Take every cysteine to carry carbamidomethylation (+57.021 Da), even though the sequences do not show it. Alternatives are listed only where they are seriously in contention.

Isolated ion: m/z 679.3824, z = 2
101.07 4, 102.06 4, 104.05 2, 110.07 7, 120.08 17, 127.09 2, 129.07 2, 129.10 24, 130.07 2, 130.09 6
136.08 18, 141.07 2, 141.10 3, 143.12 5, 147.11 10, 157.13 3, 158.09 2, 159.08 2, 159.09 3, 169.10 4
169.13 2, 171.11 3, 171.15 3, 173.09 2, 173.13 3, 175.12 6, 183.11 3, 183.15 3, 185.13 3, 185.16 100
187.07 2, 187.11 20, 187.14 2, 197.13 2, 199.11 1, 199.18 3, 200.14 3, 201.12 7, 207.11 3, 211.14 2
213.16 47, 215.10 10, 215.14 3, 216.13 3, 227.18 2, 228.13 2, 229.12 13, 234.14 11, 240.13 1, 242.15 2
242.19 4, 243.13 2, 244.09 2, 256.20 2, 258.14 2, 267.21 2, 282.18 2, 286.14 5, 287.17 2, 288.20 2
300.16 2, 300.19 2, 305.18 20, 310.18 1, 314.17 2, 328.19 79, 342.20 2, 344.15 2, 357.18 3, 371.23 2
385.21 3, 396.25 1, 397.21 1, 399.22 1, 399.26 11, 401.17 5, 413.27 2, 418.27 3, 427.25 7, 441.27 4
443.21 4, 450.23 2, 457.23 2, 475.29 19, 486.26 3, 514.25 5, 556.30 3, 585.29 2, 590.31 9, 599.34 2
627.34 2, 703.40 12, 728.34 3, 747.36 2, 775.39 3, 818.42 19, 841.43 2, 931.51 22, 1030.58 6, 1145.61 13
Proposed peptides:
1) VLDVLDLDGIASK	confident
Formula: C60H104N14O21
Calculated mass: 1356.7500 Da
Precursor error: +0.1 ppm
Measured neutral mass: 1356.750 Da
Ion assignments:
| m/z | ion |
|---|---|
| 147.11 | y1 |
| 234.14 | y2 |
| 305.18 | y3 |
| 418.27 | y4 |
| 475.29 | y5 |
| 590.31 | y6 |
| 703.40 | y7 |
| 818.42 | y8 |
| 931.51 | y9 |
| 1030.58 | y10 |
| 1145.61 | y11 |
| 213.16 | b2 |
| 328.19 | b3 |
| 427.25 | b4 |
| 129.10 | y1-H2O |
| 130.09 | y1-NH3 |
| 216.13 | y2-H2O |
| 287.17 | y3-H2O |
| 310.18 | b3-H2O |
| 185.16 | a2 |
| 300.19 | a3 |
| 399.26 | a4 |
| 141.07 | int. AS-H2O |
| 143.12 | int. GI-CO |
| 157.13 | int. IA-CO |
| 159.08 | int. AS |
| 171.11 | int. GI |
| 185.13 | int. IA |
| 187.11 | int. DV-CO |
| 201.12 | int. LD-CO |
| 215.10 | int. DV |
| 229.12 | int. LD |
| 242.15 | int. GIA |
| 286.14 | int. LDG |
| 342.20 | int. LDL |
| 344.15 | int. DLD |
| 357.18 | int. DGIA |
| 399.22 | int. LDGI |
| 401.17 | int. DLDG |
| 441.27 | int. LDVL |
| 443.21 | int. DVLD |
| 457.23 | int. LDLD |

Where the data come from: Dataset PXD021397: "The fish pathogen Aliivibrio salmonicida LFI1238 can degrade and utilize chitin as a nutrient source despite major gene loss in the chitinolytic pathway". Source species: Aliivibrio salmonicida LFI1238. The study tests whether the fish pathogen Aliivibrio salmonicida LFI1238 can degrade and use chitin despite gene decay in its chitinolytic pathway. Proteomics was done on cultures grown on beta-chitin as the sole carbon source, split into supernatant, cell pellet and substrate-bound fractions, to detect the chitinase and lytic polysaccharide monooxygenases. The sample: strain: LFI1238; medium: minimal medium with 1% beta-chitin as sole carbon source; time: mid-exponential phase. Proteins were cut into peptides with trypsin. How were the spectra acquired? On Q Exactive, using HCD.